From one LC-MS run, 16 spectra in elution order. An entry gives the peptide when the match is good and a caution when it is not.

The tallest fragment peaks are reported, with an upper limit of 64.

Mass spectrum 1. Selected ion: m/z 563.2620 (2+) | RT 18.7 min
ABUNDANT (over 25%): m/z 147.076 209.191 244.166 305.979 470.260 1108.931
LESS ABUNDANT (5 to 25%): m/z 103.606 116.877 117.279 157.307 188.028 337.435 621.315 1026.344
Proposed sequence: SSSGAEHPEPK
Certainty: toss-up
Other candidates: none
Interpreted peaks:
  244.166 y(2)
  470.260 y(4)
  147.076 a(2)

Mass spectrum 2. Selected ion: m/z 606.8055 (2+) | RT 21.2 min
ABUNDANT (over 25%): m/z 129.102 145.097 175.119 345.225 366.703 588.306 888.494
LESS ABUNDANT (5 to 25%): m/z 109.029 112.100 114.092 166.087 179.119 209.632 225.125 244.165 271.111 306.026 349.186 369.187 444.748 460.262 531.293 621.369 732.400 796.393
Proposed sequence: unassigned

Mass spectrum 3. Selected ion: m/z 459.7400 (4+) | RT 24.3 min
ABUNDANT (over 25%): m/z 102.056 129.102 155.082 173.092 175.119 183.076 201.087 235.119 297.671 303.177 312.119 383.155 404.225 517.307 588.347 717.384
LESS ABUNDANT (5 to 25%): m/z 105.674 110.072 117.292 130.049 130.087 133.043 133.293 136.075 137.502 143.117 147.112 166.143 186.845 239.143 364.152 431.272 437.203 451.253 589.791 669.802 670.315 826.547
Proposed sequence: no reliable match

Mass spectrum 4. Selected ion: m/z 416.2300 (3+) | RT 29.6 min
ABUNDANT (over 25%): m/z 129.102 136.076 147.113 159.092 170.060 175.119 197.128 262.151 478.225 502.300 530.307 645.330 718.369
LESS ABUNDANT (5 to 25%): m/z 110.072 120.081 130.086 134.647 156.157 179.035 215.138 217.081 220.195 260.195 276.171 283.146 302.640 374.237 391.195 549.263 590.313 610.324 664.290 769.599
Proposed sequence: unidentified

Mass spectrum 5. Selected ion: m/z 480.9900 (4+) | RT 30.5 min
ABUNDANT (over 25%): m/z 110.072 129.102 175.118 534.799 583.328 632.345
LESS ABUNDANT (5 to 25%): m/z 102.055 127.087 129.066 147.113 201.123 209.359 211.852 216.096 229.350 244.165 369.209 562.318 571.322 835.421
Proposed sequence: no reliable match

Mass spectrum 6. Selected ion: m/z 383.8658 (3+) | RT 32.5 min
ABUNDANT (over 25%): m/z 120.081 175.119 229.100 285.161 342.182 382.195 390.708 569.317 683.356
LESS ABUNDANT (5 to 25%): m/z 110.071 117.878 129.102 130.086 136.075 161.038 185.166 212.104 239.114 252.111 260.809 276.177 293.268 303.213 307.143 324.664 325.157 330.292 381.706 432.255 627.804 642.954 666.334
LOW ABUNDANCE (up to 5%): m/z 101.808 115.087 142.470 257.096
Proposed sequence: no reliable match

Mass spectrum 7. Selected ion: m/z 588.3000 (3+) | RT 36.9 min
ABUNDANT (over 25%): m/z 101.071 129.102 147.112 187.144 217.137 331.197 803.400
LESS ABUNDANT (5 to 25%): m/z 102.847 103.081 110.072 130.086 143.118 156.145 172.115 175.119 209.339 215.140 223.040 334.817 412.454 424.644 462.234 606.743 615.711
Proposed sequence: no reliable match

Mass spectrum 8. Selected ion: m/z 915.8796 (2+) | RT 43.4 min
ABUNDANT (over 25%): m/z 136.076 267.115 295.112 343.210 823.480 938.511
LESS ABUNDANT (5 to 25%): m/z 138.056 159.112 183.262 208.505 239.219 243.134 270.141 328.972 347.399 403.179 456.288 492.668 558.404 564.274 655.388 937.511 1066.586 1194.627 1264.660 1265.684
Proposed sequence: MYIEEQDDQDGSSWK
Certainty: toss-up
Other candidates: none
Interpreted peaks:
  267.115 a(2)
  295.112 b(2)
  136.076 immonium Y
  564.274 y(5)

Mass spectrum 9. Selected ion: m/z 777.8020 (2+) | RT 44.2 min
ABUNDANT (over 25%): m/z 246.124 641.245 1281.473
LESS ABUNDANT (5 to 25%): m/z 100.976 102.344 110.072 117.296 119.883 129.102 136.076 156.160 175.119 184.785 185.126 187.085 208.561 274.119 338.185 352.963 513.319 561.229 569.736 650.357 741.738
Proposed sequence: unknown

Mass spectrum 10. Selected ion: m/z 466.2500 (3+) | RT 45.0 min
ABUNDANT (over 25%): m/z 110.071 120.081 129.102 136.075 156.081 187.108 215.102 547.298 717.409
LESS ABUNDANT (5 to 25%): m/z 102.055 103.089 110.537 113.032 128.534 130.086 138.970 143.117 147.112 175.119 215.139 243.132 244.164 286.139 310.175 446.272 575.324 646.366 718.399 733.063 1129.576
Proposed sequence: unknown

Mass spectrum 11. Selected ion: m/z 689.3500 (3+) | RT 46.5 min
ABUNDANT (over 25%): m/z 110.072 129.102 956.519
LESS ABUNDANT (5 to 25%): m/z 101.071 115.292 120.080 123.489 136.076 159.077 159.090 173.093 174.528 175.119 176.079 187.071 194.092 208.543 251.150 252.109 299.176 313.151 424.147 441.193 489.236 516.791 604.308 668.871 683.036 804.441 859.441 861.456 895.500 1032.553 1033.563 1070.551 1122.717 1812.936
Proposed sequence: no confident match

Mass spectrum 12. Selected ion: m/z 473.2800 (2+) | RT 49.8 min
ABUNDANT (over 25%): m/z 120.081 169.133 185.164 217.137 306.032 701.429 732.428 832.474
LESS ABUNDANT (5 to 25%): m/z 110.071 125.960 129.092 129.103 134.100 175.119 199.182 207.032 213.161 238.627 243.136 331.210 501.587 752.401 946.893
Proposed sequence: LMGSILGVR
Certainty: likely
Other candidates: none
Interpreted peaks:
  701.429 y(7)
  217.137 a(2)
  832.474 y(8)
  175.119 y(1)
  331.210 y(3)

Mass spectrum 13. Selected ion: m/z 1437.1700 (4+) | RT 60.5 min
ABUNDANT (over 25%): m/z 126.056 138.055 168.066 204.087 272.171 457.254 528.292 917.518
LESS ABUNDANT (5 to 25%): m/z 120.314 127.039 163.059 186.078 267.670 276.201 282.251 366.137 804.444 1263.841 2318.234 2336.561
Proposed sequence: unassigned

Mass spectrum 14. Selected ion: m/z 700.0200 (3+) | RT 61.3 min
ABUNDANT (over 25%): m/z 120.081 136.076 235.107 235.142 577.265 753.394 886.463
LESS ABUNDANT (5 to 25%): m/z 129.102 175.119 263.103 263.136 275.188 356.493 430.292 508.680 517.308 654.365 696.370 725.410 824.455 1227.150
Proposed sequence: VYSQDPQDLDIVAHALTGR
Certainty: very likely
Other candidates: none
Mods: none; Chemical formula: C91H144N26O31; Mass error: -5.2 ppm; Matched intensity: 51%; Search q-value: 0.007
Interpreted peaks:
  136.076 immonium Y
  753.394 y(14)++
  235.142 a(2)
  654.365 y(6)
  696.370 y(13)-NH3++
  175.119 y(1)
  725.410 y(7)
  517.308 y(5)
  263.136 b(2)

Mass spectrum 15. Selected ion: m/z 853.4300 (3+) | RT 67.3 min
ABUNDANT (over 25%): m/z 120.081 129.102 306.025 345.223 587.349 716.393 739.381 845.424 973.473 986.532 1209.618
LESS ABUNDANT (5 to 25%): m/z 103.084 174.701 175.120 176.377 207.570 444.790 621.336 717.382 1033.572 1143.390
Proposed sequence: none found

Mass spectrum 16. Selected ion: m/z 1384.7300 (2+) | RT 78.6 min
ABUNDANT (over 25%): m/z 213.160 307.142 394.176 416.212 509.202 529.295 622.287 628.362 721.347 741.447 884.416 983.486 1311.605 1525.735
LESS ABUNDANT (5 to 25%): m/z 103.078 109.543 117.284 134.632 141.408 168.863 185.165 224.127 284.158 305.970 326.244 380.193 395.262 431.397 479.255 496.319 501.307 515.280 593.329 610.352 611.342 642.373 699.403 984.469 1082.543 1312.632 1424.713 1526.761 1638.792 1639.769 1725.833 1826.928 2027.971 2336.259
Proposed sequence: no reliable match

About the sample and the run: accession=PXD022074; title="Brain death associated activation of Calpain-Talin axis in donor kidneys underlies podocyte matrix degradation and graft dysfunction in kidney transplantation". Sampled organism(s): Homo sapiens. Biopsies homogenised in RIPA with inhibitors; pools of five per outcome separated by SDS-PAGE, lanes cut into horizontal slices, in-gel reduction, alkylation and trypsin digestion; nano-UHPLC-MS/MS on Q Exactive HF, label-free. Conditions of this sample: run type: fraction series; material: kidney cortex biopsy, pooled; fraction: gel slice 05. Enzyme: trypsin. MS/MS acquired on Q Exactive HF.